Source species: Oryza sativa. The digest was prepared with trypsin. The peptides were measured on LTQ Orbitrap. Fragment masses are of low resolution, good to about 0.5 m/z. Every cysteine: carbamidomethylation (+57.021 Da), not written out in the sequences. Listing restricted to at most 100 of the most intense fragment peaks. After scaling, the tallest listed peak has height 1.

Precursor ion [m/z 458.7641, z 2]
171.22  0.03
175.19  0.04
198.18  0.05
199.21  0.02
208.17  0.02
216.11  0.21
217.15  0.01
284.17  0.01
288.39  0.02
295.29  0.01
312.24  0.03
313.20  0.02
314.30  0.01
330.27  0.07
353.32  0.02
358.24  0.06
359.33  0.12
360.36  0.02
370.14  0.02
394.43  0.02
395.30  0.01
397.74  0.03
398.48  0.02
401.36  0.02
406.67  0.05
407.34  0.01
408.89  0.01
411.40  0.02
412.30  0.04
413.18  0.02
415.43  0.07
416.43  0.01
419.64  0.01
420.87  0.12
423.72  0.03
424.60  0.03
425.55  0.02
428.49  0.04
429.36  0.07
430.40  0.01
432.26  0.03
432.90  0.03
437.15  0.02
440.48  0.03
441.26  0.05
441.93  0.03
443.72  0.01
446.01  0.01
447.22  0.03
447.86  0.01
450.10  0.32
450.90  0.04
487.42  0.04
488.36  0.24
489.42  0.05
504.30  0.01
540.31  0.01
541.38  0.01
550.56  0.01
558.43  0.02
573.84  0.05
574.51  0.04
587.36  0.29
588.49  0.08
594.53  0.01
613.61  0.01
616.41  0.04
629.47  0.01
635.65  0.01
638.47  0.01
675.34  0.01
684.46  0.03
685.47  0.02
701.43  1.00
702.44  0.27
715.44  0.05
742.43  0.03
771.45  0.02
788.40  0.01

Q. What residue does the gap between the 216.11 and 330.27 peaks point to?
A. gap=114.16; residue=asparagine (N); residue mass=114.04

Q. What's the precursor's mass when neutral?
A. The neutral mass is 915.514 Da, from (m/z − 1.00728) × 2.

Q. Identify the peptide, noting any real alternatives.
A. SKNVEALR, probability 99%

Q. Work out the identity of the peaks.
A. 701.43 is y6, 450.10 is precursor-H2O(2+), 587.36 is y5, 702.44 is y6 13C, 488.36 is y4, 216.11 is b2, 359.33 is y3, 588.49 is y5 13C, 330.27 is b3, 429.36 is b4, 489.42 is y4 13C, 198.18 is b2-H2O, 412.30 is b4-NH3, 175.19 is y1, 684.46 is y6-NH3, 312.24 is b3-H2O, 742.43 is b7, 558.43 is b5, 360.36 is y3 13C, 685.47 is y6-NH3 13C, 430.40 is b4 13C

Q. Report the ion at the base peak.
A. The peak at m/z 701.43 is y6: the last 6 residues (NVEALR), charge 1+.

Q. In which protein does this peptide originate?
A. SEC7 domain-containing protein (OsJ_24760, B9FXY3), residues 819 to 826 (shared; other genes: 1).

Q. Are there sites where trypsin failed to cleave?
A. missed=1; after K2.

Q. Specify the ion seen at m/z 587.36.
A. What appears at m/z 587.36 is y5, namely the last 5 residues (VEALR), charge 1+.